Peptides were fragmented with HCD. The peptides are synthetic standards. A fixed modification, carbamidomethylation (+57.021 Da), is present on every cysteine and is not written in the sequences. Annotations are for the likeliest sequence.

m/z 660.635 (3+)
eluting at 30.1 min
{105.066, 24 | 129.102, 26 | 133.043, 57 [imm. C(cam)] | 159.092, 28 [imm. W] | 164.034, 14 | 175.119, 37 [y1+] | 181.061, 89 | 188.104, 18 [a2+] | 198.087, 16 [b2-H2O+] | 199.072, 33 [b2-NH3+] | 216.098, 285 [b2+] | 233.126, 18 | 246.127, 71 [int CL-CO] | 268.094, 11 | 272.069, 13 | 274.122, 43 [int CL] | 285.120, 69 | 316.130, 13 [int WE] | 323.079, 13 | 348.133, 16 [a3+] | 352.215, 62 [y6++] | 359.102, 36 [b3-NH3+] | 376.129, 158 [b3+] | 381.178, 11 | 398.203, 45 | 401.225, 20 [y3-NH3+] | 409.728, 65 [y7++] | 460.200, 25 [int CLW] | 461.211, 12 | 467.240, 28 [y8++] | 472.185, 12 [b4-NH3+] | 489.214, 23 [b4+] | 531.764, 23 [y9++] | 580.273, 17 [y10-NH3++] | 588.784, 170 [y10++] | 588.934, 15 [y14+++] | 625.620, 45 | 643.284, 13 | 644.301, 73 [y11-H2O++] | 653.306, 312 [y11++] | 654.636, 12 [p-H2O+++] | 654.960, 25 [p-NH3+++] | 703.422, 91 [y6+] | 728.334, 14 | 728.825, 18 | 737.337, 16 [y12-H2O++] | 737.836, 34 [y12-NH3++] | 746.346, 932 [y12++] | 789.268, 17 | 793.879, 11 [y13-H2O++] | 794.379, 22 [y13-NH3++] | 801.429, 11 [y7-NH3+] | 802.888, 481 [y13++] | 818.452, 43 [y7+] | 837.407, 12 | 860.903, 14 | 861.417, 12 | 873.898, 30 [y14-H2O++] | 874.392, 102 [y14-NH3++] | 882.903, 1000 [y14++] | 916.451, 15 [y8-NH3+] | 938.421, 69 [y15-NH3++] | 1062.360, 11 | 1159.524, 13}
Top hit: SQCLWENEDDTAISRR (confident, 99%)
PTMs: only the fixed ones
Monoisotopic mass: 1978.8803 Da
Cleavages seen: 10 of 15
Order taken from the database: S1-Q2, T11-R15